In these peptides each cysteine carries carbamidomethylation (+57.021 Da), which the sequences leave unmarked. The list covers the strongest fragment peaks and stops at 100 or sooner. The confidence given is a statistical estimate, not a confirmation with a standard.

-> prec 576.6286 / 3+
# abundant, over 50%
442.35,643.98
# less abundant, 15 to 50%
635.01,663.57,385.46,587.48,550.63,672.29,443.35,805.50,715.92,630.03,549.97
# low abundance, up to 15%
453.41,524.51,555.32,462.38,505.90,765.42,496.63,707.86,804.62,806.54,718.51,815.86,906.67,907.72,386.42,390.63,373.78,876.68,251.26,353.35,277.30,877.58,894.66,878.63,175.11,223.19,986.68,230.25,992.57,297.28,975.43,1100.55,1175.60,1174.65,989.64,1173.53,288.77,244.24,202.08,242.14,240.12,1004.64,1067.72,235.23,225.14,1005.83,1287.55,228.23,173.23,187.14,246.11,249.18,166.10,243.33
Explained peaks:
y1 175.11
y3 385.46
y4 442.35
y5 555.32
y6 718.51
y7 805.50
y8 876.68
b6++ 297.28
b8 765.42
b10++ 462.38
b11++ 505.90
b12++ 587.48
b13++ 643.98
b14++ 672.29
b10-H2O++ 453.41
b11-H2O 992.57
b13-H2O++ 635.01
b14-H2O++ 663.57
y3 M+1 386.42
y4 M+1 443.35
y7 M+1 806.54
Possible peptides:
1. SPSHSPATSASYIGPIR (very strong)
Monoisotopic mass: 1726.8638 Da
Mass error: +0.1 ppm
Intensity explained: 70%
Backbone bonds with an ion: 9 of 16
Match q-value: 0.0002
From protein: Alpha-N-acetylgalactosaminide alpha-2,6-sialyltransferase 2 (St6galnac2, C0J8I2)
Residues: 122-138
Order taken from the database: S1-P6, A7-T8, P15-I16

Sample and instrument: The sample under study is from Mus musculus. Recorded for this sample: material: testis lysate; treatment: immunoprecipitation with anti-ASB9 antibody; extract: ASB9 immunoprecipitate, in-gel digest. Cleaved with trypsin. Spectrometer: LTQ Orbitrap Velos. Fragment tolerance: 0.5 m/z.